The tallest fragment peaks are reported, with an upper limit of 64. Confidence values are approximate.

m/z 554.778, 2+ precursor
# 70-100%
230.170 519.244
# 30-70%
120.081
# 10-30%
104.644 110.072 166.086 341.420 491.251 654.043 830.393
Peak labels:
519.244 b2
230.170 tag ion
120.081 imm(F)
166.086 y1
491.251 a2
830.393 b5
Candidates:
1) [TMT6plex]-EC[Carbamidomethyl]PVDLF	high
Formula: C47[13C]4H78N9[15N]O15S
Bond coverage: 3 of 6
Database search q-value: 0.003
Taxon: Danio rerio
Cleavage: one end was not made by the enzyme

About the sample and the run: Species of origin: Danio rerio. Experimental condition: material: liver; time: 21 days exposure. Protease used: trypsin. Tandem mass spectra were obtained on Q Exactive.